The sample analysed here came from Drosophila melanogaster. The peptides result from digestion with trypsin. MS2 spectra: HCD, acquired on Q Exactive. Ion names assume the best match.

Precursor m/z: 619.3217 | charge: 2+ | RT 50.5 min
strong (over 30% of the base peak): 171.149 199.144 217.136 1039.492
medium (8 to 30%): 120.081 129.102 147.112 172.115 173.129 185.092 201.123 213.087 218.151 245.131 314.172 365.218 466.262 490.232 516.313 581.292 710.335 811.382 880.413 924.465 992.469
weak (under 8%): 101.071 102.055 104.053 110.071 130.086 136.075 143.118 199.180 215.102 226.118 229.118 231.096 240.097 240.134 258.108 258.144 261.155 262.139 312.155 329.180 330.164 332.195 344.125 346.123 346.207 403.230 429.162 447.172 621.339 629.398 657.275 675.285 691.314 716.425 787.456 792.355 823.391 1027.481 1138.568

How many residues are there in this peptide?
Residues: 11.

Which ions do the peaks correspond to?
mz,ion
147.112,y1
218.151,y2
365.218,y3
466.262,y4
581.292,y5
710.335,y6
811.382,y7
924.465,y8
1039.492,y9
1138.568,y10
199.144,b2
314.172,b3
129.102,y1-H2O
130.086,y1-NH3
201.123,y2-NH3
171.149,a2
213.087,int. TE-H2O
215.102,int. VD
229.118,int. DL
231.096,int. TE
312.155,int. DLT-H2O
330.164,int. DLT
346.123,int. TED
447.172,int. TEDT
102.055,imm E
120.081,imm F

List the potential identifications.
1. VVDLTEDTFAK	very high, 99%

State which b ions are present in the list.
b2 and b3.

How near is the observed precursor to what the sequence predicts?
Calculation gives m/z 619.3192, hence an error of +4.1 ppm.

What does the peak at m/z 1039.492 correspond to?
mz=1039.492; ion=y9; description=the last 9 residues (DLTEDTFAK), charge 1+